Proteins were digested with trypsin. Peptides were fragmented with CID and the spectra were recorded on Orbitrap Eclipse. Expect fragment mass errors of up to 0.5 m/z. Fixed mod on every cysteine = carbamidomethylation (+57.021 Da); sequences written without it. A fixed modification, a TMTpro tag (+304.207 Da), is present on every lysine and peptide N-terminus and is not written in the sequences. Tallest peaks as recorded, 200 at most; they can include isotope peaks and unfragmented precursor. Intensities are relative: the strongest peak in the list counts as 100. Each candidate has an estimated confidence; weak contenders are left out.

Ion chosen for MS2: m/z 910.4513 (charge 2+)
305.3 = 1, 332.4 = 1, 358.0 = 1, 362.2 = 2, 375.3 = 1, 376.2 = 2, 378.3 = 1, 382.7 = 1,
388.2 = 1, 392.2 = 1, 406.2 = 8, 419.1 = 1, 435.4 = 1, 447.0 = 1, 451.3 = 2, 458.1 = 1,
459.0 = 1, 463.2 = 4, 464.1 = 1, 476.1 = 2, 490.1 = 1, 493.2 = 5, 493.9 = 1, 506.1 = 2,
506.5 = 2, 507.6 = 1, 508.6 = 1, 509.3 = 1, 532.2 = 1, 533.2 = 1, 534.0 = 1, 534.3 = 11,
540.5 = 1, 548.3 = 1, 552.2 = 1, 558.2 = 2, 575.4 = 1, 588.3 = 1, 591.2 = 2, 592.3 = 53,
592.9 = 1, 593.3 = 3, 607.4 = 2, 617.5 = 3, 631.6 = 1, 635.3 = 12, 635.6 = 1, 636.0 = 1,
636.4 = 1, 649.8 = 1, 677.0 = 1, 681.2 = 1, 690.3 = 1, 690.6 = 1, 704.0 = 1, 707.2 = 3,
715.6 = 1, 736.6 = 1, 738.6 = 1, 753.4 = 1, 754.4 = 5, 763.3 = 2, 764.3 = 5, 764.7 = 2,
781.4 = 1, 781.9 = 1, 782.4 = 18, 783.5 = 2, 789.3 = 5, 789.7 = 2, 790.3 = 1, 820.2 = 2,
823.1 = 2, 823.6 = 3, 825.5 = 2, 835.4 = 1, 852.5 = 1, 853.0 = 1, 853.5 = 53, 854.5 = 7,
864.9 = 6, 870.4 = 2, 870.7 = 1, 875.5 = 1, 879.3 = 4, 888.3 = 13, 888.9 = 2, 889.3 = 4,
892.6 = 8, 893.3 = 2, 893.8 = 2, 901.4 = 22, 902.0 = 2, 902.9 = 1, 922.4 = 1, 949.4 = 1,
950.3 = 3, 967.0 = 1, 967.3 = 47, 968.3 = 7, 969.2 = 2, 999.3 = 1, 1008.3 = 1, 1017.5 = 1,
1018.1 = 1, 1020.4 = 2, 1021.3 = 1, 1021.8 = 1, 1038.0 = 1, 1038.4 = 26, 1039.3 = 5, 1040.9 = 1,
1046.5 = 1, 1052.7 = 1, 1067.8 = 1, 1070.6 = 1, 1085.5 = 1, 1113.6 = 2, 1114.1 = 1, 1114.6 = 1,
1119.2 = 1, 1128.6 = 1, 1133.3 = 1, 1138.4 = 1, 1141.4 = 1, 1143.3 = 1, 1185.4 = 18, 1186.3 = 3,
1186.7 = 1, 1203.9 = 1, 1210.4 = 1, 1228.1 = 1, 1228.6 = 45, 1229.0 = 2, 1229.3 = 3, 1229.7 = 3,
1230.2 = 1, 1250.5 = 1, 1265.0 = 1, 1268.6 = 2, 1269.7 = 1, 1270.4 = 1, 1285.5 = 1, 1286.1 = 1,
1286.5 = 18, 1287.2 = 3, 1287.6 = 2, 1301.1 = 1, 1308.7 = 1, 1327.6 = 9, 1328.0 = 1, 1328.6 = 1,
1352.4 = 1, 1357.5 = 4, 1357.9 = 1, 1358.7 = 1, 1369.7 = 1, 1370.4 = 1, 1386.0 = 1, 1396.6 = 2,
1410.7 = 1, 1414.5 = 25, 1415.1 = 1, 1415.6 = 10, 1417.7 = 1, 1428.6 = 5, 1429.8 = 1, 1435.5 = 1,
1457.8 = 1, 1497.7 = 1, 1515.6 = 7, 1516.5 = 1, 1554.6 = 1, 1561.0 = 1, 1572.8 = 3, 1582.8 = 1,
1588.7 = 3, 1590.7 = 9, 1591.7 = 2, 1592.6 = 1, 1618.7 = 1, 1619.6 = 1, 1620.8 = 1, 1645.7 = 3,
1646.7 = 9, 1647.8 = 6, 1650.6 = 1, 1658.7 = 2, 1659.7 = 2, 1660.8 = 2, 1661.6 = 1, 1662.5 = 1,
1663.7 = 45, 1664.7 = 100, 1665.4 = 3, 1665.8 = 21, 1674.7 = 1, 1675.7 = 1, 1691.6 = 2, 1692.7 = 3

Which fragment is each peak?
y4 493.2; y5 +V 592.3; y6 +D 707.2; y8 +PY 967.3; y9 +A 1038.4; y10 +F 1185.4; y11 +T 1286.5; y12 +A 1357.5; y13 +G 1414.5; b1 +T 406.2; b2 +G 463.2; b3 +A 534.3; b4 +T 635.3; b5 +F 782.4; b6 +A 853.5; b8 +PY 1113.6; b9 +D 1228.6; b10 +V 1327.6; b11 +T 1428.6; b12 +C 1588.7; b13 +G 1645.7; y9-H2O 1020.4; b5-H2O 764.3; a5 754.4; precursor-H2O²⁺ 901.4; b2 isotope 464.1; b5 isotope 783.5; b6 isotope 854.5; y8 isotope 968.3; y9-H2O isotope 1021.3; y9 isotope 1039.3; y10 isotope 1186.3

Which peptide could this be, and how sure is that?
TGATFAPYDVTCGR
Probability: 99%

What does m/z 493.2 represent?
m/z 493.2 represents y4, namely the last 4 residues (TCGR), charge 1+.